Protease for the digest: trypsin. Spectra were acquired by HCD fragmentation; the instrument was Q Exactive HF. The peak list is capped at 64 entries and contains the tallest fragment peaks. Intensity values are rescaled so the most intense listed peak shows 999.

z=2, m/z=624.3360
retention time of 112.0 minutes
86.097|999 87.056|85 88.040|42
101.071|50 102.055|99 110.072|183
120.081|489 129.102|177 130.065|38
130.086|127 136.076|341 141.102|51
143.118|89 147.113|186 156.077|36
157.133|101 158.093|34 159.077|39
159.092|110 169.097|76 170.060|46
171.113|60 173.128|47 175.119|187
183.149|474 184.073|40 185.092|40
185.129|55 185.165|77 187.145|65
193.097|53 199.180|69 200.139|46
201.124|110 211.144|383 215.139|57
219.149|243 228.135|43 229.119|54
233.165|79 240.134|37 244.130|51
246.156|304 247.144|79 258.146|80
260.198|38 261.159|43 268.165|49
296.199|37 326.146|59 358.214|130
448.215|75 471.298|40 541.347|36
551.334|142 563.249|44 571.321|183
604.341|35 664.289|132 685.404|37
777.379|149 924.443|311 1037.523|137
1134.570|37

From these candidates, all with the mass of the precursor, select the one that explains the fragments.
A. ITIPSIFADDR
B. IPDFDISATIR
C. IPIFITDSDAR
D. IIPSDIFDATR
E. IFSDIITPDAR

C, peptide IPIFITDSDAR.

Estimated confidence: very strong
What each peak is: immonium L/I (86.10), immonium D (88.04), immonium F (120.08), y1-NH3 (158.09), y1 (175.12), a2 (183.15), internal IT-CO (187.15), b2 (211.14), internal IT (215.14), internal IF-CO (233.17), y2 (246.16), internal IF (261.16), internal PIF (358.21), y4 (448.22), b4 (471.30), y5 (563.25), y6 (664.29), y7 (777.38), y8 (924.44), y9 (1037.52), y10 (1134.57)